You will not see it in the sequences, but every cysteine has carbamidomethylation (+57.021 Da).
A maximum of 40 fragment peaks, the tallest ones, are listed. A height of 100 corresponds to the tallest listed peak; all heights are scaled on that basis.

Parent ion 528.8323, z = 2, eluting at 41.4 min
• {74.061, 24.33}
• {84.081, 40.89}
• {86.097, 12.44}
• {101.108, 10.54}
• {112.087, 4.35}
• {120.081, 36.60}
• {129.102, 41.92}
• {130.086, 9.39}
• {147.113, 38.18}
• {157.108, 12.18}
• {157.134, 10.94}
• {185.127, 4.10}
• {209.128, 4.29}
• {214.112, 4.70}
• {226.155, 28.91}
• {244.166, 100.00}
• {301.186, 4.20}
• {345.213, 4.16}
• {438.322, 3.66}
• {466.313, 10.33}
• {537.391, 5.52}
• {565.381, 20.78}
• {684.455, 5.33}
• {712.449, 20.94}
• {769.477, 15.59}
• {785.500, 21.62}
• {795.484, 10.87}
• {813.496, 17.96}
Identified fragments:
y1+ +K 147.113
y2+ +P 244.166
y3+ +T 345.213
b4+ 466.313
b5+ +V 565.381
b6+ +F 712.449
b7+ +T 813.496
y1-H2O+ 129.102
y1-NH3+ 130.086
y2-H2O+ 226.155
b7-H2O+ 795.484
a5+ 537.391
a6+ 684.455
a7+ 785.500
Imm-T 74.061
Imm-K-NH3 84.081
Imm-L/I 86.097
Imm-K 101.108
Imm-R-NH3 112.087
Imm-F 120.081
Possible peptides: {"RPLVVFTPK": "confident"}
PTMs: none
Mass error: +0.8 ppm
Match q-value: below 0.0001
Neutral mass: 1055.650 Da

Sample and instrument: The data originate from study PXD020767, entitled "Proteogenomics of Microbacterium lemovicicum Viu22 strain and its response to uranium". The material is from Microbacterium sp. LEw-1055. Recorded for this sample: strain: Viu22. Proteins were subjected to digestion with trypsin. These spectra were measured on Q Exactive HF.